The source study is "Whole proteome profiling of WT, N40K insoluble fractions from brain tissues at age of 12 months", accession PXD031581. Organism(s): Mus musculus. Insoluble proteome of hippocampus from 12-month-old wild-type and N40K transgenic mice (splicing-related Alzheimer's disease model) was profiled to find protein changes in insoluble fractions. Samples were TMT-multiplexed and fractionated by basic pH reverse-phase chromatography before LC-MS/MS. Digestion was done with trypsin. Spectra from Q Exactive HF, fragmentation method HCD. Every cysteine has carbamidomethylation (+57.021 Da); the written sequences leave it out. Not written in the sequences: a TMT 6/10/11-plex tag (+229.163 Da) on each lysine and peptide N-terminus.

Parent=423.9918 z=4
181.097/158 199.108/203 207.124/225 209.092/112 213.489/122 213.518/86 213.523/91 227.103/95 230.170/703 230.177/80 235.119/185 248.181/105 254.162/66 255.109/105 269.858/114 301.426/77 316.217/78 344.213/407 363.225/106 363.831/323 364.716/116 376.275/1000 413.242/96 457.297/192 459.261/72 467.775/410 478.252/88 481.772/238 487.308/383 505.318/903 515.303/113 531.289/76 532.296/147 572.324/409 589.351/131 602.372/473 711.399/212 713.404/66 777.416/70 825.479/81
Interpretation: NLDRPHEPEK
Certainty: very high
Formula: C68[13C]8H123N19[15N]2O22; Share of listed intensity explained: 72%; Bonds covered: 9 of 9; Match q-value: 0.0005; Taxon: Mus musculus; Order not shown by the fragments: none
Assigned peaks: y1 (376.275); y2 (505.318); y3 (602.372); b1 (344.213); b2 (457.297); b3 (572.324); b4++ (364.716); b5 (825.479); b5++ (413.242); b6++ (481.772); y2-H2O (487.308); y4-H2O (713.404); b4-NH3 (711.399); a1 (316.217); internal EP-CO (199.108); internal PH-CO (207.124); internal EP-H2O (209.092); internal EP (227.103); internal PH (235.119); internal RP (254.162); cleaved tag (230.170)